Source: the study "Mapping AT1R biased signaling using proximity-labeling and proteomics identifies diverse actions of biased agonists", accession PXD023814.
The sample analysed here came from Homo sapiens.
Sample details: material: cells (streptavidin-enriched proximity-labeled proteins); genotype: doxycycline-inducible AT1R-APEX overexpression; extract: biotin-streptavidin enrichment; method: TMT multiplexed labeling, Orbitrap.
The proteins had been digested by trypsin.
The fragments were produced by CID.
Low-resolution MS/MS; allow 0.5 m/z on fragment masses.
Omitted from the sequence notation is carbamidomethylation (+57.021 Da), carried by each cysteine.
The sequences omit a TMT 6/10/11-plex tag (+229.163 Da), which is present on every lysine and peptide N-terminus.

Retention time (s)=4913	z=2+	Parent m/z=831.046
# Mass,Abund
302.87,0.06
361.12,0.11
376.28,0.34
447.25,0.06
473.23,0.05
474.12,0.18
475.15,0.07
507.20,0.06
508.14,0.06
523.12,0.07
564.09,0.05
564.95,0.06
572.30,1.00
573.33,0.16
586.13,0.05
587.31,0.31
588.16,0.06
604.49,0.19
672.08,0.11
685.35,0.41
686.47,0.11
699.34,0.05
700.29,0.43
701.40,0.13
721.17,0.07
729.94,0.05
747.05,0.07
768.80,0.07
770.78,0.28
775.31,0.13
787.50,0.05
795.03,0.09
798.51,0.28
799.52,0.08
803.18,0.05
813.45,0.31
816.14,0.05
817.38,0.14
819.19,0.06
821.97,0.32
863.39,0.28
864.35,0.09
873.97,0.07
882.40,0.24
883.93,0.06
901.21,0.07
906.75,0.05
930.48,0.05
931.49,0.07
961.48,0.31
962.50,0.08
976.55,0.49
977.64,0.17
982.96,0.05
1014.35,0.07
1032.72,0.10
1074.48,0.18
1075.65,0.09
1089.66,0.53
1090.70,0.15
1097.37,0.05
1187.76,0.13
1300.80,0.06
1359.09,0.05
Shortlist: {"MILIYLLPVK": "99%"}
Modified residues: only the fixed ones; Elemental formula: C76[13C]8H143N13[15N]2O16S; Calculated monoisotopic mass: 1660.0767 Da; Cleavages seen: 8 of 9; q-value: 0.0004; Source protein: PCI domain-containing protein 2 (PCID2, Q5JVF3); Residues: 250-259
What each peak is:
- 572.30: y3
- 1089.66: b7
- 976.55: b6
- 700.29: b4
- 685.35: y4
- 376.28: y1
- 821.97: parent-H2O²⁺
- 587.31: b3
- 961.48: y6
- 863.39: b5
- 798.51: y5
- 474.12: b2
- 1074.48: y7
- 977.64: b6 iso1
- 573.33: y3 iso1
- 1090.70: b7 iso1
- 701.40: b4 iso1
- 1187.76: y8
- 686.47: y4 iso1
- 361.12: b1
- 1075.65: y7 iso1
- 864.35: b5 iso1
- 799.52: y5 iso1
- 962.50: y6 iso1
- 588.16: b3 iso1
- 1300.80: y9